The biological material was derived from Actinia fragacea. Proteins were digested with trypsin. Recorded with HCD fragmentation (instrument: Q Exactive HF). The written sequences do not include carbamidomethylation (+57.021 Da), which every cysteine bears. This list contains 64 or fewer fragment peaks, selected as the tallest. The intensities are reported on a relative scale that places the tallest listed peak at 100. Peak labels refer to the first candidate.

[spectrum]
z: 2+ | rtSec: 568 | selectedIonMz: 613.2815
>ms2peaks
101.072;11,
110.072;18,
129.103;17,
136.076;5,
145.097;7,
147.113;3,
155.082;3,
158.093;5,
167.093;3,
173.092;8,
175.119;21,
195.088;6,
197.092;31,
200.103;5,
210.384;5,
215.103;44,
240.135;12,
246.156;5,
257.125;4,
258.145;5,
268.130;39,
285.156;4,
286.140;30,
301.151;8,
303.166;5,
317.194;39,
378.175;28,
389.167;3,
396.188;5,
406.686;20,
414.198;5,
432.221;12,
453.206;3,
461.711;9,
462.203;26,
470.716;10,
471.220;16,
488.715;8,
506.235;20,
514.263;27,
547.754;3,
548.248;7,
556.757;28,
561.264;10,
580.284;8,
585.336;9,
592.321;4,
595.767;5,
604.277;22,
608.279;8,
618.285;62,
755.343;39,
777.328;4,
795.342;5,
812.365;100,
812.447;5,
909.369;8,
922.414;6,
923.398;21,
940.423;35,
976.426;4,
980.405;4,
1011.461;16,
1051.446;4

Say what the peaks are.
175.12 y1+ +R, 246.16 y2+ +A, 317.19 y3+ +A, 432.22 y4+ +D, 561.26 y5+ +E, 618.29 y6+ +G, 755.34 y7+ +H, 378.18 y7++, 812.37 y8+ +G, 406.69 y8++, 940.42 y9+ +Q, 470.72 y9++, 1011.46 y10+ +A, 506.24 y10++, 556.76 y11++ +T, 215.10 b2+ +(+42.01)-AT, 286.14 b3+ +A, 414.20 b4+ +Q, 471.22 b5+ +G, 608.28 b6+ +H, 909.37 b9+ +GED, 980.41 b10+ +A, 1051.45 b11+ +A, 158.09 y1-NH3+, 795.34 y8-NH3+, 922.41 y9-H2O+, 923.40 y9-NH3+, 461.71 y9-H2O++, 462.20 y9-NH3++, 547.75 y11-H2O++, 548.25 y11-NH3++, 197.09 b2-H2O+, 268.13 b3-H2O+, 396.19 b4-H2O+, 453.21 b5-H2O+, 258.15 a3+, 580.28 a6+, 604.28 parent-H2O++, 145.10 internal TA-CO, 155.08 internal TA-H2O, 167.09 internal GH-CO, 173.09 internal TA, 195.09 internal GH, 200.10 internal AQ, 257.13 internal AQG, 301.15 internal TAQ, 101.07 Q immonium, 110.07 H immonium

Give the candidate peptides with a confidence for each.
#1 (+42.01)-ATAQGHGEDAAR (very high, 99%)

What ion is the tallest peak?
m/z 812.365, ion y8+, the last 8 residues (GHGEDAAR), charge 1+.

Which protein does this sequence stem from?
Ras modification protein ERF4 (LOC116298657, A0A6P8I6T2, Actinia tenebrosa), residues 2 to 13.